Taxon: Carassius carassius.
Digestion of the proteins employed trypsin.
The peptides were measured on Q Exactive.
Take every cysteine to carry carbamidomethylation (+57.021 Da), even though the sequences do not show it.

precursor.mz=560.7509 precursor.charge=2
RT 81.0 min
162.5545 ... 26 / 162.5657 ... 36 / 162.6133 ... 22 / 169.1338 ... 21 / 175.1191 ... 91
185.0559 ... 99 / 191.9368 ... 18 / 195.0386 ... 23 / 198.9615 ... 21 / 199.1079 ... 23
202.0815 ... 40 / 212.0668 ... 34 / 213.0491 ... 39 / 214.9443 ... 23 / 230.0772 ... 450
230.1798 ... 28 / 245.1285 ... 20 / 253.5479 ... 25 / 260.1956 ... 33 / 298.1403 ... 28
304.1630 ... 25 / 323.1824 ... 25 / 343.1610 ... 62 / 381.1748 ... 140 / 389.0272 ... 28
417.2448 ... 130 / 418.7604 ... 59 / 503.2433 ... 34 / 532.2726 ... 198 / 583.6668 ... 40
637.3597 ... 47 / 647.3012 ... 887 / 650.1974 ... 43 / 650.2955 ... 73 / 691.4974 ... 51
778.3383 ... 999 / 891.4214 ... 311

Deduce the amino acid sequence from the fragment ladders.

For the precursor at m/z 560.7509 in charge state 2+, the neutral mass is 1119.487 Da.

y ions, from the C-terminus, starting at water plus a proton (19.018):
y1 175.1191: +156.1013 = R
y2 304.1630: +129.0439 = E
y3 417.2448: +113.0818 = L/I
y4 532.2726: +115.0278 = D
y5 647.3012: +115.0286 = D
y6 778.3383: +131.0371 = M
y7 891.4214: +113.0831 = L/I
Gap between the last y ion and the whole peptide (MH+): 229.07 = a gap that could be D + N

b series (read from the N-terminus; start 1.007, a proton):
b2 230.0772: +229.0699 = a gap that could be D + N
b3 343.1610: +113.0838 = L/I

Result: [229.0699]LMDDLER, incomplete where a mass is shown. Each L may be isoleucine.

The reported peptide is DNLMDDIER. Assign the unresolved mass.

DN weighs 229.070, for the gap of 229.0699.
The whole peptide comes to 1119.487 Da, against 1119.487 measured.

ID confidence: secure
Fragment matches: y1 (175.1191), y2 (304.1630), y3 (417.2448), y4 (532.2726), y5 (647.3012), y6 (778.3383), y7 (891.4214), y8²⁺ (503.2433), b2 (230.0772), b3 (343.1610), b2-H2O (212.0668), b2-NH3 (213.0491), a2 (202.0815)